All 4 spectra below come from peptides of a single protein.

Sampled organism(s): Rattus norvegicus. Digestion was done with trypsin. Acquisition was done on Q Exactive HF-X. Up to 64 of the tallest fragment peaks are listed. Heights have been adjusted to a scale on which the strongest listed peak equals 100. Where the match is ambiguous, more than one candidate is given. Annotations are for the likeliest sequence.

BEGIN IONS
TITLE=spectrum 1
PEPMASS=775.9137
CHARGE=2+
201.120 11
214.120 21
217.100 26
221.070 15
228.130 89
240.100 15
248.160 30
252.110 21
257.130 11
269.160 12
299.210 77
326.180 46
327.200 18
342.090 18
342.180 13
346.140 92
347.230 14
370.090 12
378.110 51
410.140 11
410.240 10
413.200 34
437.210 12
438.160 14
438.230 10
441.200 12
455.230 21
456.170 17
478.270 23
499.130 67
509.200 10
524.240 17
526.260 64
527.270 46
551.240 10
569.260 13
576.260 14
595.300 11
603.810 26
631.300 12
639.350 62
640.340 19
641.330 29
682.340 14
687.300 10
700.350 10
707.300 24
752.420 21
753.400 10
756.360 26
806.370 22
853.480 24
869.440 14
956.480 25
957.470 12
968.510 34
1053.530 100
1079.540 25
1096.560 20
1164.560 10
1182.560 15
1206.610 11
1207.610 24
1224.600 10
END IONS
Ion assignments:
214.120	internal GGV
228.130	b3
269.160	y2
326.180	y3
327.200	b4
437.210	y4-H2O
438.230	b5-NH3
455.230	y4
526.260	y5
603.810	y11-H2O++
639.350	y6
682.340	y13-NH3++
752.420	y7
853.480	y8
968.510	y9
1079.540	y10-NH3
1096.560	y10
1206.610	y11-H2O
1207.610	b12-H2O
1224.600	y11
Peptide matches:
1) IGGVQQDTILAEGLH - 99%

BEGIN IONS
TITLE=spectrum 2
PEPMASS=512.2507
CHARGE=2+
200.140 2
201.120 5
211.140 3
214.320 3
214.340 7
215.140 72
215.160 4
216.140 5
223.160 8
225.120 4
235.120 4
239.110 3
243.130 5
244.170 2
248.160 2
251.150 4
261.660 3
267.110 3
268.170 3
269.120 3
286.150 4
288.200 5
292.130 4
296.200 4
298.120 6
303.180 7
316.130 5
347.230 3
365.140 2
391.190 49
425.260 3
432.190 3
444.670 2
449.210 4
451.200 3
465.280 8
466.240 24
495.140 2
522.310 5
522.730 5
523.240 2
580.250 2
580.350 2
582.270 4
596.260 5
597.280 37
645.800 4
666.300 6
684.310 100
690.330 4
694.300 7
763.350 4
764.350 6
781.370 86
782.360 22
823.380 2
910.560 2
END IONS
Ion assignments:
215.140	a2
225.120	b2-H2O
243.130	b2
286.150	y2-NH3
292.130	internal YQ
298.120	internal PSM-H2O
303.180	y2
316.130	internal PSM
391.190	y6++
449.210	y3-NH3
466.240	y3
580.250	y4-NH3
597.280	y4
666.300	y5-H2O
684.310	y5
763.350	y6-H2O
764.350	y6-NH3
781.370	y6
Peptide matches:
1) ELPSMYQR - 99%

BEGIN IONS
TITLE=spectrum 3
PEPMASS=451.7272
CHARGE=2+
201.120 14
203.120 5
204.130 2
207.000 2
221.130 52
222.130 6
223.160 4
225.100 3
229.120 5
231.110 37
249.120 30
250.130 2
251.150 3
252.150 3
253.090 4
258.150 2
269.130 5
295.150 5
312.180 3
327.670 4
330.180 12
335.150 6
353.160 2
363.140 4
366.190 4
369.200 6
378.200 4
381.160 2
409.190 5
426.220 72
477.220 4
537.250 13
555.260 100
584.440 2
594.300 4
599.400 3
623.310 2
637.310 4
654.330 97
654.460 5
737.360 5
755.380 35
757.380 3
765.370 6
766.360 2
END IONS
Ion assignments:
221.130	a2
229.120	internal VE
231.110	b2-H2O
249.120	b2
269.130	y5-H2O++
295.150	y2-NH3
312.180	y2
327.670	y6++
330.180	b3-H2O
369.200	y3
378.200	y7++
409.190	y4-NH3
426.220	y4
537.250	y5-H2O
555.260	y5
637.310	y6-NH3
654.330	y6
737.360	y7-H2O
755.380	y7
Peptide matches:
1) FTVEGGHR - 99%

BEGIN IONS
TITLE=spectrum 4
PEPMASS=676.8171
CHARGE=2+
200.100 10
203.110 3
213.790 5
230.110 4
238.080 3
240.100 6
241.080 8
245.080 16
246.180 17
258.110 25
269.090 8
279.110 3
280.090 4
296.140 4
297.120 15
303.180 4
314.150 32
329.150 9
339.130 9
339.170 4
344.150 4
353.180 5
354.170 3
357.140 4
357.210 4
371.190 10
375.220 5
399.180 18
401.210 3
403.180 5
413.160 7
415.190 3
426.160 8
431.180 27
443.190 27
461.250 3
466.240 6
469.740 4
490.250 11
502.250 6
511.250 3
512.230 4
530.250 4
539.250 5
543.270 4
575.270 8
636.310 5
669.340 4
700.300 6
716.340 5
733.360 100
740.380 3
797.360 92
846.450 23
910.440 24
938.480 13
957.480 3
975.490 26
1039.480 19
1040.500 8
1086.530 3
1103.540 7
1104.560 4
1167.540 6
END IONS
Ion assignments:
296.140	b3-H2O
297.120	b3-NH3
303.180	y2
314.150	b3
353.180	internal QEL-H2O
371.190	internal QEL
399.180	y6++
415.190	a4
426.160	b4-NH3
443.190	b4
466.240	y3
511.250	y8-H2O++
539.250	b5-NH3
575.270	y9-H2O++
636.310	b6-NH3
700.300	y5
733.360	y6-CH4SO
797.360	y6
910.440	y7
975.490	y8-CH4SO
1039.480	y8
1103.540	y9-CH4SO
1167.540	y9
Peptide matches:
1) NAQELPSM[Oxidation]YQR - 98%

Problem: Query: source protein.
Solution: Prohibitin-2 (Phb2, Q5XIH7).

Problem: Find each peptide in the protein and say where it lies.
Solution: FTVEGGHR (41-48), IGGVQQDTILAEGLH (55-69), NAQELPSMYQR (113-123), ELPSMYQR (116-123).

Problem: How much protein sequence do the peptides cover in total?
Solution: 34/299 residues (11%).